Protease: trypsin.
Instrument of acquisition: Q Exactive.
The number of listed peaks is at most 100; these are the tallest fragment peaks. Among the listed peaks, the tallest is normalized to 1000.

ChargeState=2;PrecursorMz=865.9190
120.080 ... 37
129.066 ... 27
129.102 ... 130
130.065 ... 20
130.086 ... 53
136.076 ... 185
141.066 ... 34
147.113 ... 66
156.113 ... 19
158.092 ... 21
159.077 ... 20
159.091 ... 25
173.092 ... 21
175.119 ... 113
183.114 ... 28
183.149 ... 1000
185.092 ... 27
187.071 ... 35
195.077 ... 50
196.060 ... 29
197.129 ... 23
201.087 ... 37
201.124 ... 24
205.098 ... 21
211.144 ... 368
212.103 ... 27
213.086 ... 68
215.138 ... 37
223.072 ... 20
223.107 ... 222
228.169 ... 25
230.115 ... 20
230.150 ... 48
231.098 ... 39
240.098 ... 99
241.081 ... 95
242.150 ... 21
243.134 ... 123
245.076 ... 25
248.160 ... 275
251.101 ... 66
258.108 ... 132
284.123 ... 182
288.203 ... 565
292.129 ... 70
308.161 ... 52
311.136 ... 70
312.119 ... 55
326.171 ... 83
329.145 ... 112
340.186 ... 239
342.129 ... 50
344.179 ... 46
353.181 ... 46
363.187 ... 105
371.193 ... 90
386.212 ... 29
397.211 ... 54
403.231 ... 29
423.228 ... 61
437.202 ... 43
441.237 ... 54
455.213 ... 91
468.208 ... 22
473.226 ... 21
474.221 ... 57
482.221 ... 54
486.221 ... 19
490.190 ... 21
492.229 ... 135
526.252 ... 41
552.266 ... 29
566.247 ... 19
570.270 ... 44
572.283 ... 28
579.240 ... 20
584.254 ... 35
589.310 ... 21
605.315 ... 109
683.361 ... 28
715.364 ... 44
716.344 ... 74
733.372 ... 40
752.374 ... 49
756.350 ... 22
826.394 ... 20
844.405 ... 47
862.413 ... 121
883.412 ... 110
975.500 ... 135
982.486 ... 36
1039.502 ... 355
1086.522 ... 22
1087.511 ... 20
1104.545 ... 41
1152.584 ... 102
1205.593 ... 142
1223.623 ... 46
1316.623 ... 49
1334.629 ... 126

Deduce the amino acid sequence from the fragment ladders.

Given a precursor m/z of 865.9190 and a charge of 2+, the neutral mass equals 1729.823 Da.

y ladder, starting at 19.018 for water plus a proton, read from the C-terminus:
y1 147.113: +128.095 = K
y2 248.160: +101.047 = T
y3 363.187: +115.027 = D
y4 492.229: +129.042 = E
y5 605.315: +113.086 = L/I
y6 733.372: +128.057 = Q
y7 862.413: +129.041 = E
y8 975.500: +113.087 = L/I
y9 1104.545: +129.045 = E
y10 1205.593: +101.048 = T
y11 1334.629: +129.036 = E
Intact peptide (MH+) less the final y ion: 396.20 = an open gap

Stepping through the b ions from the N-terminus, beginning from a proton (1.007):
b(n) 187.071: +186.064 = tentatively W, or A + D, or E + G, order unknown
b(n) 284.123: +97.052 = P
b(n) 397.211: +113.088 = L/I
b(n) 526.252: +129.041 = E

Partial sequence: <186.064>PLETELEQLEDTK. I and L are not distinguished.

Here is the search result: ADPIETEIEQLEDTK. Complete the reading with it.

AD accounts for the 186.064 gap (calc. 186.064).
Whole peptide: calculated 1729.826 Da, measured 1729.823.

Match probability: 99%
Assignments: 129.102 = y1-H2O; 130.086 = y1-NH3; 147.113 = y1; 159.077 = a2; 187.071 = b2; 230.150 = y2-H2O; 248.160 = y2; 284.123 = b3; 326.171 = internal-DPI; 340.186 = internal-PIE; 344.179 = internal-IET; 353.181 = internal-IEQ-H2O; 363.187 = y3; 371.193 = internal-IEQ; 397.211 = b4; 441.237 = internal-PIET; 455.213 = internal-DPIE; 473.226 = internal-IETE; 474.221 = y4-H2O; 486.221 = internal-QLED; 492.229 = y4; 526.252 = b5; 605.315 = y5; 683.361 = internal-PIETEI; 715.364 = y6-H2O; 716.344 = y6-NH3; 733.372 = y6; 844.405 = y7-H2O; 862.413 = y7; 975.500 = y8; 1086.522 = y9-H2O; 1087.511 = y9-NH3; 1104.545 = y9; 1205.593 = y10; 1316.623 = y11-H2O; 1334.629 = y11